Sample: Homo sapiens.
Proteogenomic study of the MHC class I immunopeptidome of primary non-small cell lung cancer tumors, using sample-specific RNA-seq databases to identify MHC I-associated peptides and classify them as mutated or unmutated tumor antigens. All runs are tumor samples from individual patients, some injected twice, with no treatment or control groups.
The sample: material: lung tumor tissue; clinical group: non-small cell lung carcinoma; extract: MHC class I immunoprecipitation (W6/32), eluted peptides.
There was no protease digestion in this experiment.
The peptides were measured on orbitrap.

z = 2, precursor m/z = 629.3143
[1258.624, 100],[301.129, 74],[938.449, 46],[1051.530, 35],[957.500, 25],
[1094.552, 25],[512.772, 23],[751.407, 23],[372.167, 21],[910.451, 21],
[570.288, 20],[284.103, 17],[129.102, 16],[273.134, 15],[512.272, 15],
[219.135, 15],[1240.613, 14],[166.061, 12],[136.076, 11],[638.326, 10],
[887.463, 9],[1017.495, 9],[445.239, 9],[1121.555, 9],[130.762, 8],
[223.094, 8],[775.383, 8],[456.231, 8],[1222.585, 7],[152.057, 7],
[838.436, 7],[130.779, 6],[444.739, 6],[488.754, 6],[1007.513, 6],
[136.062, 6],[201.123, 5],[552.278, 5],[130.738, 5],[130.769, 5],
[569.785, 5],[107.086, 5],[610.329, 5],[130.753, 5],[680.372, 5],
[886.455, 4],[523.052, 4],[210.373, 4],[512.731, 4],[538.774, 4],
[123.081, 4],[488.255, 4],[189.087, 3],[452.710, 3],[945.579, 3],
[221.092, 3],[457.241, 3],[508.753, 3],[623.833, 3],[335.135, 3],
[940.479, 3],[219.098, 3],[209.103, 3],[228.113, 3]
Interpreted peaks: 457.24 is y4+, 886.46 is y8+, 957.50 is y9+ +A, 1094.55 is y10+ +H, 301.13 is b2+ +YH, 372.17 is b3+ +A, 938.45 is b8+, 1051.53 is b9+ +L, 569.79 is b10++ +S, 189.09 is y2-H2O+, 940.48 is y9-NH3+, 538.77 is y10-H2O++, 273.13 is a2+, 910.45 is a8+, 136.08 is Y immonium
Proposed peptides:
* YHAKATEHLST	99%
Modified residues: none
Elemental formula: C55H84N16O18
Calculated monoisotopic mass: 1256.6149 Da
Precursor error: -0.7 ppm
Explained intensity: 39%
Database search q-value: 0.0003
Taxon: Homo sapiens
Precursor neutral mass: 1256.614 Da
Order taken from the database: K4-E7